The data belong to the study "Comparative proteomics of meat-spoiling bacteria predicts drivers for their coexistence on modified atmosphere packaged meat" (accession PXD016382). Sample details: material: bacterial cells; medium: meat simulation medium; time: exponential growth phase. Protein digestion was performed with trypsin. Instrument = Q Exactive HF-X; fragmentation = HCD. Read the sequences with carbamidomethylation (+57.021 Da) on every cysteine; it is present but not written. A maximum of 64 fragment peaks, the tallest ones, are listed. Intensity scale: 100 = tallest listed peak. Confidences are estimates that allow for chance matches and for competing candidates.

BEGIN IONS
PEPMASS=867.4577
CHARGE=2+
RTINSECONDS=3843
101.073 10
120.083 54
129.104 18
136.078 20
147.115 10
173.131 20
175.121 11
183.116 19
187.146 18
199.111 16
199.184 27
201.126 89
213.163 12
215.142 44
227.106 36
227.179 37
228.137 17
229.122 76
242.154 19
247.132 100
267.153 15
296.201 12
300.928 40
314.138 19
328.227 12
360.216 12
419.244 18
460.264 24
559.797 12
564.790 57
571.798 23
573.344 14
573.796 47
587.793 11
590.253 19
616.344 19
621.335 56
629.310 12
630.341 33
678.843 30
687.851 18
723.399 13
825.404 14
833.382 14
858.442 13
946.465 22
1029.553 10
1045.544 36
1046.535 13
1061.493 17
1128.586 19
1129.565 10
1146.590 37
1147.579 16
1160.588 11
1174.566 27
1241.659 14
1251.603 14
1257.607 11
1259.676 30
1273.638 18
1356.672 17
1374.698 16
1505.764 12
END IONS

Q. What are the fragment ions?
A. y2+ +LD at 247.132; y3+ +L at 360.216; b2+ +VE at 229.122; b8+ at 946.465; b9+ +D at 1061.493; b10++ +I at 587.793; b11+ +V at 1273.638; b12+ +T at 1374.698; b12++ at 687.851; b12-H2O++ at 678.843; a2+ at 201.126; internal PES at 314.138; internal TLL at 328.227; internal PESFE at 590.253; imm F at 120.083

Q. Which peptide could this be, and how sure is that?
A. VEPESFEKDIVTLLD
Posterior probability: 0.98
Lower-ranked matches: n/a

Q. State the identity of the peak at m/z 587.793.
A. m/z 587.793 = b10++; the first 10 residues (VEPESFEKDI), charge 2+.

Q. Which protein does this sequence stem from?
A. Glutathione peroxidase (gpo, A0A2X0QM73, Brochothrix thermosphacta), residues 155 to 169 (shared; other genes: 1).